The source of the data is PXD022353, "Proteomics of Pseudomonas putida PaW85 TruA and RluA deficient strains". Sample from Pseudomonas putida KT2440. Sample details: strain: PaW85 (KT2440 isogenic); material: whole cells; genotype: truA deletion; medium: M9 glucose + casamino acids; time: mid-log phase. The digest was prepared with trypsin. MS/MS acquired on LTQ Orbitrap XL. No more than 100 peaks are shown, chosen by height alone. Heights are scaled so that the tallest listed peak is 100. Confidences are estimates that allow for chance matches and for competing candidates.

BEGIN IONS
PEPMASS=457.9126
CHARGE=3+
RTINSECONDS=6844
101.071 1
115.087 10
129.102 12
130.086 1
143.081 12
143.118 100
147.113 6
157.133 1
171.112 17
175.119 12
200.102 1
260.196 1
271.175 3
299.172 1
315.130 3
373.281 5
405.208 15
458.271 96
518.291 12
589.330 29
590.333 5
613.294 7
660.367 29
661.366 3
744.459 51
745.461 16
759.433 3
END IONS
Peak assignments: 175.119 y1 +R | 405.208 y3 +TE | 518.291 y4 +I | 589.330 y5 +A | 660.367 y6 +A | 759.433 y7 +V | 143.081 b2 +AA | 200.102 b3 +G | 299.172 b4 +V | 613.294 b7 +GEQ | 115.087 a2 | 271.175 a4 | 315.130 int. GEQ | 101.071 imm. Q | 590.333 y5 13C | 661.366 y6 13C
Plausible peptides:
1. AAGVGEQVAAITER, probability 99%
PTMs: none | Elemental formula: C57H98N18O21 | Calculated monoisotopic mass: 1370.7154 Da | Error: +0.4 ppm | Share of listed intensity explained: 32% | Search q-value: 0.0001 | Organism: Pseudomonas putida | Neutral mass: 1370.716 Da